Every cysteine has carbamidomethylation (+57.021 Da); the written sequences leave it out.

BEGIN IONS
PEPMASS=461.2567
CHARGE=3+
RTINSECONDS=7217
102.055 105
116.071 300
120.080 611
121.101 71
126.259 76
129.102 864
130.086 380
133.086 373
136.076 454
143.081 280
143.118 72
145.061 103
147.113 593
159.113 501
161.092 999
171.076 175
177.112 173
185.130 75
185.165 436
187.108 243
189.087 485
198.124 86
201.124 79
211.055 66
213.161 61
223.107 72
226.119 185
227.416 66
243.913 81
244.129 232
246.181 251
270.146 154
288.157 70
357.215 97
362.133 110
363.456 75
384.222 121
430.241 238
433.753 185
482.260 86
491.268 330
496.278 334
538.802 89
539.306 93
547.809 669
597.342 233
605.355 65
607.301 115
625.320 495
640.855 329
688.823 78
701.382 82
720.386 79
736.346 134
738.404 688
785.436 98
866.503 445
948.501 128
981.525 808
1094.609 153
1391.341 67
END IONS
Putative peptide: TSVIDKIESYVK
Confidence: 99%
Other contenders: none
Precursor mass error: -1.3 ppm
Intensity explained: 73%
Protein: ATP synthase subunit d, mitochondrial (ATP7, P30902)
Observed mass: 1380.748 Da
Peptide ends: one end was not made by the enzyme
Order not fixed by the main ion series: S9-Y10
Fragment ions:
161.09,a2
129.10,y1-H2O
981.53,y8
738.40,y6
547.81,y9^2+
147.11,y1
159.11,SV-CO internal
625.32,y5
189.09,b2
136.08,immonium Y
866.50,y7
185.17,VI-CO internal
130.09,y1-NH3
496.28,y4
491.27,y8^2+
640.86,y11^2+
246.18,y2
187.11,SV internal
597.34,y10^2+
244.13,DK internal
433.75,y7^2+
171.08,b2-H2O
270.15,b3-H2O
1094.61,y9
102.06,immonium E
357.22,IDK internal
539.31,y9-H2O^2+ M+1
538.80,y9-H2O^2+
482.26,y8-H2O^2+
288.16,b3
213.16,VI internal

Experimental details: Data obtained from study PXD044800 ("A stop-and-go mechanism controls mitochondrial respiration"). Source species: Saccharomyces cerevisiae. Digestion of the proteins employed trypsin. Instrument: Orbitrap Exploris 480.